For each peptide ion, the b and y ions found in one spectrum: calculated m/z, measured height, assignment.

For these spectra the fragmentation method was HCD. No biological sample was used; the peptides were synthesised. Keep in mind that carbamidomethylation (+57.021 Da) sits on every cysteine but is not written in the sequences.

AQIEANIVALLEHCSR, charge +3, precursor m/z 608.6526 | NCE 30
175.119 = 2% y1,
200.103 = 100% b2,
262.151 = 2% y2,
280.124 = 1% y4(2+),
313.187 = 11% b3,
401.187 = 2% y6(2+),
422.182 = 9% y3,
442.230 = 2% b4,
457.729 = 5% y7(2+),
493.248 = 7% y8(2+),
542.782 = 21% y9(2+),
559.241 = 21% y4,
599.324 = 11% y10(2+),
656.346 = 18% y11(2+),
688.283 = 32% y5,
691.864 = 41% y12(2+),
740.394 = 1% b7,
756.385 = 55% y13(2+),
801.367 = 31% y6,
812.927 = 88% y14(2+),
914.451 = 28% y7,
985.488 = 66% y8,
1084.557 = 51% y9,
1197.641 = 6% y10,
1311.684 = 2% y11

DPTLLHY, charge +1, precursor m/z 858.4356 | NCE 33
213.087 = 2% b2,
314.135 = 20% b3,
319.140 = 100% y2,
427.219 = 23% b4,
432.224 = 21% y3,
540.303 = 24% b5,
545.308 = 6% y4,
646.356 = 5% y5,
677.362 = 14% b6,
743.409 = 33% y6

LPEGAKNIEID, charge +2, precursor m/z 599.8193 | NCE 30
134.045 = 19% y1,
211.144 = 17% b2,
247.129 = 38% y2,
340.187 = 7% b3,
412.237 = 12% b8(2+),
468.245 = 19% b5,
476.759 = 81% b9(2+),
533.301 = 21% b10(2+),
543.277 = 100% y10(2+),
596.340 = 10% b6,
710.383 = 10% b7,
823.467 = 19% b8,
859.452 = 14% y8,
952.510 = 67% b9,
988.495 = 19% y9,
1085.547 = 12% y10

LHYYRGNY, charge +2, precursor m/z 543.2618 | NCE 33
182.081 = 9% y1,
251.150 = 41% b2,
414.214 = 6% b3,
452.725 = 2% b7(2+),
486.720 = 54% y7(2+),
509.247 = 4% y4,
672.310 = 34% y5,
835.373 = 100% y6,
972.432 = 6% y7

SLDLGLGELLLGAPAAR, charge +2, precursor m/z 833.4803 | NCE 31
175.119 = 7% y1,
201.123 = 16% b2,
246.156 = 3% y2,
316.150 = 48% b3,
317.193 = 1% y3,
414.246 = 56% y4,
429.234 = 4% b4,
485.283 = 20% y5,
486.256 = 19% b5,
542.305 = 100% y6,
599.340 = 8% b6,
655.389 = 62% y7,
768.473 = 48% y8,
785.404 = 10% b8,
881.557 = 38% y9,
898.488 = 8% b9,
1010.599 = 20% y10,
1011.572 = 9% b10,
1067.621 = 93% y11,
1124.656 = 2% b11,
1180.705 = 19% y12,
1237.726 = 43% y13,
1350.810 = 4% y14,
1465.837 = 5% y15

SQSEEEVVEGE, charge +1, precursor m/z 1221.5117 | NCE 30
216.098 = 55% b2,
303.130 = 22% b3,
432.173 = 31% b4,
561.215 = 38% b5,
690.258 = 100% b6,
789.326 = 82% b7,
888.395 = 13% b8

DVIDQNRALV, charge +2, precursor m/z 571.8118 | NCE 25
118.086 = 18% y1,
215.103 = 94% b2,
231.170 = 29% y2,
302.207 = 4% y3,
328.187 = 29% b3,
350.709 = 3% y6(2+),
421.212 = 26% b7(2+),
443.214 = 10% b4,
456.730 = 59% b8(2+),
464.764 = 68% y8(2+),
513.272 = 28% b9(2+),
572.352 = 40% y5,
685.315 = 2% b6,
700.410 = 27% y6,
815.437 = 100% y7,
841.416 = 10% b7,
912.453 = 68% b8,
928.521 = 60% y8,
1025.537 = 20% b9

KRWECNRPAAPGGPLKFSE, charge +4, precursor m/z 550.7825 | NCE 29
148.060 = 12% y1,
235.092 = 7% y2,
360.700 = 38% y6(2+),
382.161 = 3% y3,
389.211 = 8% y7(2+),
400.201 = 2% b9(3+),
423.880 = 11% b10(3+),
456.231 = 3% b11(3+),
466.248 = 29% y9(2+),
475.239 = 21% b12(3+),
494.246 = 13% b13(3+),
510.256 = 11% y4,
515.754 = 3% b7(2+),
585.811 = 1% y12(2+),
599.799 = 7% b9(2+),
623.340 = 13% y5,
635.317 = 100% b10(2+),
656.012 = 6% b17(3+),
685.023 = 7% b18(3+),
691.343 = 2% y18(3+),
712.354 = 28% b12(2+),
720.393 = 14% y6,
740.865 = 57% b13(2+),
777.414 = 5% y7,
834.436 = 11% y8,
845.933 = 8% b15(2+),
931.488 = 2% y9

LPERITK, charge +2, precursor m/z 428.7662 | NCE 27
147.113 = 5% y1,
211.144 = 2% b2,
248.160 = 2% y2,
355.713 = 1% b6(2+),
372.224 = 100% y6(2+),
496.288 = 2% b4,
517.346 = 3% y4,
609.372 = 2% b5,
646.388 = 11% y5,
710.420 = 5% b6,
743.441 = 36% y6

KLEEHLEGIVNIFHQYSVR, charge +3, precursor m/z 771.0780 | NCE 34
175.119 = 51% y1,
242.186 = 6% b2,
274.187 = 6% y2,
319.169 = 3% b5(2+),
361.219 = 12% y3,
371.229 = 7% b3,
395.204 = 41% y6(2+),
440.232 = 7% b7(2+),
468.738 = 56% y7(2+),
500.271 = 6% b4,
524.283 = 35% y4,
525.280 = 38% y8(2+),
574.819 = 16% b10(2+),
582.301 = 12% y9(2+),
631.836 = 43% y10(2+),
637.330 = 19% b5,
652.341 = 61% y5,
688.383 = 8% b12(2+),
716.888 = 5% y12(2+),
750.414 = 14% b6,
761.917 = 6% b13(2+),
781.410 = 13% y13(2+),
789.400 = 94% y6,
830.446 = 6% b14(2+),
837.952 = 12% y14(2+),
879.457 = 10% b7,
894.476 = 3% b15(2+),
906.481 = 11% y15(2+),
936.469 = 100% y7,
1035.524 = 5% y17(2+),
1049.553 = 38% y8,
1148.631 = 10% b10,
1163.596 = 26% y9,
1262.664 = 24% y10,
1375.748 = 3% y11

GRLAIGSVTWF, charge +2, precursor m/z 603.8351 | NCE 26
166.086 = 16% y1,
352.166 = 39% y2,
377.732 = 2% b8(2+),
398.251 = 4% b4,
428.256 = 10% b9(2+),
453.213 = 10% y3,
511.335 = 11% b5,
521.296 = 5% b10(2+),
568.357 = 3% b6,
655.389 = 6% b7,
696.335 = 2% y6,
754.457 = 38% b8,
809.419 = 2% y7,
855.505 = 100% b9,
1041.584 = 17% b10

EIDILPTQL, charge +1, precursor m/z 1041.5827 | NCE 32
243.134 = 29% b2,
260.160 = 29% y2,
358.161 = 52% b3,
361.208 = 14% y3,
458.261 = 100% y4,
471.245 = 40% b4,
571.345 = 17% y5,
584.329 = 4% b5

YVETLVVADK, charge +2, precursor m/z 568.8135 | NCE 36
147.113 = 41% y1,
262.140 = 38% y2,
263.139 = 55% b2,
333.177 = 83% y3,
392.182 = 6% b3,
432.245 = 90% y4,
531.314 = 39% y5,
644.398 = 24% y6,
745.445 = 45% y7,
874.488 = 100% y8,
875.487 = 36% b8,
973.556 = 17% y9,
990.514 = 6% b9

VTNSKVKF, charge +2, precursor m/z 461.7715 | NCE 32
166.086 = 51% y1,
201.123 = 58% b2,
294.181 = 36% y2,
315.166 = 3% b3,
361.713 = 17% y6(2+),
393.250 = 21% y3,
402.198 = 8% b4,
412.237 = 64% y7(2+),
521.345 = 18% y4,
530.293 = 65% b5,
608.377 = 47% y5,
629.362 = 20% b6,
722.420 = 100% y6,
757.457 = 3% b7,
823.467 = 96% y7